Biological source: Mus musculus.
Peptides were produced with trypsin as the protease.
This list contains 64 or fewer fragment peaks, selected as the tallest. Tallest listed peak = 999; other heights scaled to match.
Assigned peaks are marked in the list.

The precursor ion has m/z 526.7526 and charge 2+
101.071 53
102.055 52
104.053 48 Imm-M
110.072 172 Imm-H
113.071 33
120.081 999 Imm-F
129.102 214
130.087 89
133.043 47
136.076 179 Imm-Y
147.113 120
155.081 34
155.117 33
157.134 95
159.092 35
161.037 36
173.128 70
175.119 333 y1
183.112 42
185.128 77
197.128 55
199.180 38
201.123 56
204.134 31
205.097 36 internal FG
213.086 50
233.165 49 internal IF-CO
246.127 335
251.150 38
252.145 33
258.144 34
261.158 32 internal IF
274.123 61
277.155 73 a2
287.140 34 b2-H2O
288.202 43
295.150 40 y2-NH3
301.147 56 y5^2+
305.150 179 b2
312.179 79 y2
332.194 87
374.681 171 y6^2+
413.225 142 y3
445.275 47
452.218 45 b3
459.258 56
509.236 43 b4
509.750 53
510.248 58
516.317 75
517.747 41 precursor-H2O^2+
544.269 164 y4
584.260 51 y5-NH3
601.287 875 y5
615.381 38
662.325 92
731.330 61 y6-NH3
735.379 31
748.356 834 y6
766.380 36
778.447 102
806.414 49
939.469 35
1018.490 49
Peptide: (fo)-YIFGMTHR
ID confidence: high
PTMs: formylation on the N-terminus
Chemical formula: C48H69N13O12S
Calculated monoisotopic mass: 1051.4909 Da
Mass error: -0.3 ppm
Backbone bonds with an ion: 6 of 7
Protein match: NADH dehydrogenase [ubiquinone] 1 alpha subcomplex subunit 9, mitochondrial (Ndufa9, Q9DC69)
Protein's organism: Mus musculus
Neutral mass: 1051.491 Da